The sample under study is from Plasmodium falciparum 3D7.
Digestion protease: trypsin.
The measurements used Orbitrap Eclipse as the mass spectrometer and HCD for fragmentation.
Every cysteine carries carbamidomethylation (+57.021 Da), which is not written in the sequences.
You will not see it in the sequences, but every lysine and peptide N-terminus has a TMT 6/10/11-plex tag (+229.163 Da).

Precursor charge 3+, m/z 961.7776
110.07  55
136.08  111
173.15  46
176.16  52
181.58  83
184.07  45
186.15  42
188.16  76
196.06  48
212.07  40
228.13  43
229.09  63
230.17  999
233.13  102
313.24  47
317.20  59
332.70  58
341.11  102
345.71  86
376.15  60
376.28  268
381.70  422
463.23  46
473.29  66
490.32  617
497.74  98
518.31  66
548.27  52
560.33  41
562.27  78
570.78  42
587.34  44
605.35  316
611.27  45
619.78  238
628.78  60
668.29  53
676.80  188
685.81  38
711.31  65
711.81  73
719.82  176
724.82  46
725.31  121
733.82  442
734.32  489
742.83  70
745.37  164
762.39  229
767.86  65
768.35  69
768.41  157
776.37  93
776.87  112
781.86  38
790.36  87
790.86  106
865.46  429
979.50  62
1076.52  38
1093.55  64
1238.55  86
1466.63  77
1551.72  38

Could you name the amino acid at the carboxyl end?
Lysine (K)

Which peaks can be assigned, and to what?
230.17 is whole tag; 490.32 is y2; 734.32 is b11-H3PO4 2+ iso1; 733.82 is b11-H3PO4 2+; 865.46 is y5; 381.70 is b5 2+; 605.35 is y3; 376.28 is y1; 619.78 is b9-H3PO4 2+; 762.39 is b5; 676.80 is b10-H3PO4 2+; 745.37 is b5-NH3; 768.41 is y4; 136.08 is immonium Y; 790.86 is b12-H3PO4 2+ iso1; 497.74 is b7-H3PO4 2+; 790.36 is b12-H3PO4 2+; 1238.55 is b9-H3PO4; 562.27 is b8-H3PO4 2+; 1466.63 is b11-H3PO4; 473.29 is y2-NH3; 1093.55 is y7; 229.09 is internal NN; 979.50 is y6; 376.15 is internal PYD; 317.20 is b1; 463.23 is b6 2+; 587.34 is y3-H2O; 228.13 is internal NL; 560.33 is b3; 1076.52 is y7-NH3

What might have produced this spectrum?
SSRSDYS[Phospho]EDNNLLNNPYDNK
Estimated probability: 99%
Runners-up: n/a